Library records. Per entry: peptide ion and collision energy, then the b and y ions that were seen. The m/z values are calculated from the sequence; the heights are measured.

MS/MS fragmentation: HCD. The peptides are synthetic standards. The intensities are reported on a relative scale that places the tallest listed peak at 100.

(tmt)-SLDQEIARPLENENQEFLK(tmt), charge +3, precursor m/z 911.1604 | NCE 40
317.202 45 b1
376.276 74 y1
430.286 20 b2
489.360 31 y2
545.313 100 b3
571.822 7 b8^2
636.428 29 y3
673.372 32 b4
741.412 5 b11^2
765.471 14 y4
798.433 6 b12^2
802.414 76 b5
862.954 4 b13^2
893.529 5 y5
915.498 25 b6
919.976 7 b14^2
965.533 3 y14^2
984.005 10 b15^2
986.536 20 b7
1007.572 8 y6
1048.526 9 b16^2
1094.084 4 y16^2
1122.061 3 b17^2
1136.615 5 y7
1142.637 3 b8
1379.700 4 y9
1481.816 2 b11
1589.837 5 y11

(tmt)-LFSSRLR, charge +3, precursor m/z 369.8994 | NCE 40
175.119 68 y1
222.656 3 y3^2
266.172 5 y4^2
288.203 29 y2
309.688 6 y5^2
343.254 100 b1
383.222 17 y6^2
410.748 3 b5^2
490.323 26 b2
577.355 10 b3
618.368 7 y5
664.387 3 b4
765.437 7 y6

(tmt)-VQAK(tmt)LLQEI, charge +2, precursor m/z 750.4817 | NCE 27
132.102 1 y1
329.239 21 b1
389.203 5 y3
443.300 10 b4^2
457.297 7 b2
499.842 15 b5^2
502.287 2 y4
528.334 4 b3
556.384 41 b6^2
620.413 68 b7^2
684.934 100 b8^2
885.592 2 b4
972.629 3 y6
998.676 3 b5
1043.666 3 y7
1111.760 6 b6
1171.725 13 y8

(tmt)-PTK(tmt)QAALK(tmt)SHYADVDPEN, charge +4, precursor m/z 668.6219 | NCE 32
133.061 20 y1
262.103 2 y2
359.156 25 y3
457.297 1 b4^2
474.183 3 y4
492.816 1 b5^2
509.339 2 b8^3
528.334 2 b6^2
538.350 2 b9^3
584.036 12 b10^3
584.876 1 b7^2
638.391 9 b11^3
662.070 6 b12^3
700.412 33 b13^3
733.435 12 b14^3
763.505 2 b8^2
771.777 100 b15^3
804.128 3 b16^3
847.142 9 b17^3
875.551 1 b10^2
1157.162 1 b15^2

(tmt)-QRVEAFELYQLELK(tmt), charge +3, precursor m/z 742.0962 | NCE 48
120.081 56 Imm-F
257.669 17 b2^2
307.203 3 b3^2
358.229 26 b1
371.724 57 b4^2
376.276 98 y1
407.243 25 b5^2
480.777 34 b6^2
489.360 60 y2
514.330 14 b2
545.298 100 b7^2
601.840 14 b8^2
613.398 3 b3
618.402 35 y3
683.372 3 b9^2
731.486 16 y4
742.441 22 b4
747.401 2 b10^2
813.478 12 b5
859.545 2 y5
960.546 10 b6
1089.589 33 b7
1202.673 5 b8
1365.736 2 b9

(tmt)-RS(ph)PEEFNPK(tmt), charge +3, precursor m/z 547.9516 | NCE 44
193.639 19 b1^2
237.168 15 y2^2
277.138 8 b2^2
294.189 1 y3^2
376.276 46 y1
386.271 10 b1
390.186 10 b4^2
454.707 8 b5^2
473.328 100 y2
545.293 9 y7^2
585.263 1 b7^2
587.371 9 y3
734.440 5 y4
863.482 3 y5
1089.578 4 y7

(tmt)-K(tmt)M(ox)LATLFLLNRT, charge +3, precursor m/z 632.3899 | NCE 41
276.167 14 y2
294.218 38 b1^2
367.735 22 b2^2
390.210 14 y3
424.277 11 b3^2
459.796 22 b4^2
503.294 38 y4
510.320 49 b5^2
566.862 69 b6^2
587.428 14 b1
616.378 52 y5
640.396 49 b7^2
763.446 65 y6
876.530 100 y7
977.578 48 y8
1048.615 69 y9
1161.699 37 y10

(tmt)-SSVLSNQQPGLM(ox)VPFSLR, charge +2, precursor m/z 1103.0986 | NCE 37
175.119 37 y1
288.203 10 y2
317.202 31 b1
375.235 9 y3
404.234 68 b2
503.303 100 b3
522.303 4 y4
616.387 84 b4
619.356 76 y5
703.419 35 b5
718.425 19 y6
817.462 29 b6
865.460 3 y7
945.520 49 b7
1035.566 4 y9
1073.579 66 b8
1132.618 20 y10
1227.653 4 b10
1260.677 4 y11
1340.737 7 b11

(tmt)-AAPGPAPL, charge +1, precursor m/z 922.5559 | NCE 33
229.155 31 y2
300.192 2 y3
301.207 33 b1
372.244 100 b2
397.245 9 y4
454.266 5 y5
469.297 7 b3
526.319 25 b4
551.319 81 y6
622.356 21 y7
623.371 4 b5
694.409 38 b6

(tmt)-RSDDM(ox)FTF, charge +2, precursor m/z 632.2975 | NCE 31
166.086 19 y1
267.134 30 y2
352.182 100 b4^2
386.271 3 b1
414.202 2 y3
425.700 24 b5^2
473.303 1 b2
499.234 21 b6^2
549.758 29 b7^2
561.238 3 y4
588.330 24 b3
703.357 36 b4
850.393 6 b5
997.461 5 b6
1098.509 1 b7

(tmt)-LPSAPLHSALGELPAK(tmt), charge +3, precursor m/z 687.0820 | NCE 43
272.686 4 y3^2
343.254 62 b1
376.276 50 y1
440.307 2 b2
447.313 17 y2
473.290 29 b7^2
516.806 30 b8^2
527.339 13 b3
544.366 100 y3
552.324 7 b9^2
598.376 66 b4
608.866 2 b10^2
637.377 2 b11^2
657.450 14 y4
695.429 8 b5
786.492 3 y5
808.513 51 b6
843.514 12 y6
945.572 1 b7
956.598 4 y7
1027.635 2 y8
1114.667 2 y9

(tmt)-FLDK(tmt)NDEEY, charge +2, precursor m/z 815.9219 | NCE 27
377.239 11 b1
481.807 5 b4^2
490.323 12 b2
538.829 8 b5^2
596.342 100 b6^2
605.350 36 b3
660.864 34 b7^2
725.385 64 b8^2
1026.494 41 y6
1141.521 10 y7
1254.605 16 y8